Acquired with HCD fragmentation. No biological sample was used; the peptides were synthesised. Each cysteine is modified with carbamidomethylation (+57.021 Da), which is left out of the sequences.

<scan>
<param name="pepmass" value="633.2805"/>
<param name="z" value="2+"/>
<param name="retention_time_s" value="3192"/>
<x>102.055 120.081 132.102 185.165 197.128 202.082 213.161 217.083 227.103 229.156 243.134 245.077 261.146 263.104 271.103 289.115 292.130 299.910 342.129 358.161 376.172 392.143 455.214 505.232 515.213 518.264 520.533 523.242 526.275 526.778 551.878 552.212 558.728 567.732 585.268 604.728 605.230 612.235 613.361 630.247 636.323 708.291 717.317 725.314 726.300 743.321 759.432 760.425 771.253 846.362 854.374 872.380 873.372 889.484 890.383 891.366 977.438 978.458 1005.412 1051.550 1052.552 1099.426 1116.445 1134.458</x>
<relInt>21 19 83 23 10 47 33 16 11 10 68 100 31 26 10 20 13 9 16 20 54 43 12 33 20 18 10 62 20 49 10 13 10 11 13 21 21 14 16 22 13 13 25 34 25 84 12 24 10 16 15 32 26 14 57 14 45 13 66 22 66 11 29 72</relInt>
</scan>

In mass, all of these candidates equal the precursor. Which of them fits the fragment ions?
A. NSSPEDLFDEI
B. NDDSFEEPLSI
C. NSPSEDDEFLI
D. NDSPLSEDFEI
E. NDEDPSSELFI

It's A: NSSPEDLFDEI. Matched b and y ions per candidate: 14 for A, 2 for B, 6 for C, 6 for D and 2 for E.

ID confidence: 99%
Peak assignments:
y1	132.10
y2	261.15
y3	376.17
y4	523.24
y5	636.32
y8	977.44
b2	202.08
b3	289.12
b5	515.21
b6	630.25
b7	743.32
b8	890.38
b9	1005.41
b10	1134.46
y2-H2O	243.13
y3-H2O	358.16
y4-H2O	505.23
b3-H2O	271.10
b6-H2O	612.24
b7-H2O	725.31
b7-NH3	726.30
b8-H2O	872.38
b8-NH3	873.37
b10-H2O	1116.45
int. ED-CO	217.08
int. PE	227.10
int. ED	245.08
int. FD	263.10
int. PED	342.13
int. FDE	392.14
int. PEDL	455.21
imm(E)	102.06
imm(F)	120.08